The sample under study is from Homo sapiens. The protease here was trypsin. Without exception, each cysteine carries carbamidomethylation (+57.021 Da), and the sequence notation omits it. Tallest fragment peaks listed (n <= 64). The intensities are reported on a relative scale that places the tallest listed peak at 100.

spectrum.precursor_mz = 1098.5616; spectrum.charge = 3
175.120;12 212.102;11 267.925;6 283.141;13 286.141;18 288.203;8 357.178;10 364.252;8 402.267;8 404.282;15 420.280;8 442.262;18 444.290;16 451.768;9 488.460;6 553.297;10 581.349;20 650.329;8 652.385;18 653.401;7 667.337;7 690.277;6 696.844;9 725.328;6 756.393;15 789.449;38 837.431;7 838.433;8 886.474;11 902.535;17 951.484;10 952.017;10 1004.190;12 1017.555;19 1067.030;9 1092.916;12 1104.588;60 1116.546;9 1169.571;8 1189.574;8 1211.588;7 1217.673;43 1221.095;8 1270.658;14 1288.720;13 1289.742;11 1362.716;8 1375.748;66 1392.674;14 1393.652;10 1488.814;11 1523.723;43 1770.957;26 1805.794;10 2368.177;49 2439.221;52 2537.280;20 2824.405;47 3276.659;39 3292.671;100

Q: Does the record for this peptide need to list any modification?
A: Modified: yes (formylation on K29).

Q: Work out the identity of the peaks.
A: 175.120 = y1 +R | 288.203 = y2 +L | 444.290 = y3 +K[Formyl] | 581.349 = y4 +H | 652.385 = y5 +A | 789.449 = y6 +H | 902.535 = y7 +L | 451.768 = y7^2+ | 1017.555 = y8 +D | 1104.588 = y9 +S | 1217.673 = y10 +L | 1288.720 = y11 +A | 1375.748 = y12 +S | 1488.814 = y13 +L | 1770.957 = y16 +PNA | 2368.177 = y21 | 2439.221 = y22 +A | 2824.405 = y26 | 286.141 = b3 +VAD | 357.178 = b4 +A | 756.393 = b8 | 1392.674 = b14 | 696.844 = b14^2+ | 1523.723 = b15 +M | 1211.588 = y22-NH3^2+ | 553.297 = b6-H2O | 667.337 = b7-H2O | 837.431 = b9-H2O | 838.433 = b9-NH3 | 212.102 = internal-PN | 283.141 = internal-PNA

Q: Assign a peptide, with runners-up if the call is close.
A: VADALTNAVAHVDDMPNALSALSDLHAHK[Formyl]LR
Assignment confidence: 90%

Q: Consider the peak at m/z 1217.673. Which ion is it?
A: The annotation at m/z 1217.673 is y10, which stands for the last 10 residues (LSDLHAHKLR), charge 1+.

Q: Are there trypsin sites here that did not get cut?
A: No site was missed.

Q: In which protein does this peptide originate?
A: Hemoglobin subunit alpha (HBA1, P69905), residues 63 to 93.